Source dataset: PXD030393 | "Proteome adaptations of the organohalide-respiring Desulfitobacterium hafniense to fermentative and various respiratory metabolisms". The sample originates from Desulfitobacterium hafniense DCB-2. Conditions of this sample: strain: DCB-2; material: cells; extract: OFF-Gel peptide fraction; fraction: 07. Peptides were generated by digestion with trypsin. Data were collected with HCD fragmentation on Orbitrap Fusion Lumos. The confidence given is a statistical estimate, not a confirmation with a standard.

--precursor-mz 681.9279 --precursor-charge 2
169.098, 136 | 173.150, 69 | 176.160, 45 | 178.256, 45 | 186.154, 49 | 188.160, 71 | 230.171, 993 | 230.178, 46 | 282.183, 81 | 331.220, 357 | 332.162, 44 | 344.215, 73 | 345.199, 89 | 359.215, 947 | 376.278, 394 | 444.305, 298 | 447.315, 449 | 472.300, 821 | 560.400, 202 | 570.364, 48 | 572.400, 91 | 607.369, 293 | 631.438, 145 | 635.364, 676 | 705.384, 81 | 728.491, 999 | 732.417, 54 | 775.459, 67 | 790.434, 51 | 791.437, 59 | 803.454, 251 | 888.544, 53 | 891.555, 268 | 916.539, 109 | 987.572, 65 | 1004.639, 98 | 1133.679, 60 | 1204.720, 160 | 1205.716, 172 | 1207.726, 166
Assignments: 376.278 = y1 | 447.315 = y2 | 560.400 = y3 | 631.438 = y4 | 728.491 = y5 | 891.555 = y6 | 1004.639 = y7 | 359.215 = b1 | 472.300 = b2 | 635.364 = b3 | 732.417 = b4 | 803.454 = b5 | 916.539 = b6 | 987.572 = b7 | 331.220 = a1 | 444.305 = a2 | 607.369 = a3 | 775.459 = a5 | 888.544 = a6 | 169.098 = internal PA | 282.183 = internal PAI | 332.162 = internal YPA | 230.171 = tag ion
Proposed peptides:
1. (tmt)-ELYPAIAK(tmt), probability 99%
Precursor error: +6.5 ppm | Explained intensity: 85% | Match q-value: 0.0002 | From protein: Stage 0 sporulation protein A homolog (Dhaf_3021, B8FZY3) | Protein positions: 193-200